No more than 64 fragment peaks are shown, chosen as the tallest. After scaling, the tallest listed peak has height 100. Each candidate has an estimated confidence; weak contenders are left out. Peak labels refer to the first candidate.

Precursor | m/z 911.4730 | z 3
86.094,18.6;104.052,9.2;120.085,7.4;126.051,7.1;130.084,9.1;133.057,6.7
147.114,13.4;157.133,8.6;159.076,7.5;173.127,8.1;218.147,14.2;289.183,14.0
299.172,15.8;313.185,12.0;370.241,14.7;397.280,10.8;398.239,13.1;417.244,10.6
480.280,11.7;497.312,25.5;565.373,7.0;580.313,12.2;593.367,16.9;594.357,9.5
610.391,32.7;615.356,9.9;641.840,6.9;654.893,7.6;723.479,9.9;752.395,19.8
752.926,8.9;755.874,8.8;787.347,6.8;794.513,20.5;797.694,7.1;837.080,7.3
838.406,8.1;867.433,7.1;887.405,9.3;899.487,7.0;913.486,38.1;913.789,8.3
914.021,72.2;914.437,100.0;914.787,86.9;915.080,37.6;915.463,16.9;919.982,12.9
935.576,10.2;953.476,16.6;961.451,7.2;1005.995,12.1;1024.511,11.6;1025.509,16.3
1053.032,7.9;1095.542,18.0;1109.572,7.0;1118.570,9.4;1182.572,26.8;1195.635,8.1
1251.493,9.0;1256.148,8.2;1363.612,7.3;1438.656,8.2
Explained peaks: b6 (610.39), y12 (1182.57), b5 (497.31), b8 (794.51), y7 (752.40), imm. L/I (86.09), y11 (1095.54), b6-17 (593.37), y9 (953.48), b3 (299.17), y2 (218.15), y3 (289.18), y1 (147.11), b4 (398.24), y5 (580.31), int. NVV (313.19), b5-17 (480.28), y10 (1024.51), int. VILA (397.28), y4 (417.24), b7 (723.48), y25^2+ (1118.57), y1-17 (130.08), a2 (157.13), y24-18^2+ (1053.03), y22-17^2+ (961.45), y25-18^2+ (1109.57)
Match: LANVVILATGGTIAGAGASAANSATYQAAK
Probability correct: 90%
Calculated mass: 2731.4505 Da
Error: -19.5 ppm
Explained intensity: 39%
Cleavages seen: 16 of 29
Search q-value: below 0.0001
Protein match: Glutaminase-asparaginase (ansB, Q88K39)
Residues: 34-63
Species: Pseudomonas putida
Neutral mass: 2731.397 Da
Residues the ladder does not order: L1-N3, T9-A18, N22-S23, A24-T25

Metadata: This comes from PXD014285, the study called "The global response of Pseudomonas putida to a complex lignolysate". Sample from Pseudomonas putida KT2440. Pseudomonas putida KT2440 was grown on a lignin-derived liquor from sorghum biomass (BCD liquor) and on a model aromatic compound to compare global protein responses. Proteomics of cell pellets was compared across culture conditions and growth times. The sample: strain: KT2440; material: cell pellet; time: 10 hours. The proteins underwent trypsin digestion. The experiment used 6550 iFunnel Q-TOF LC/MS as its mass spectrometer.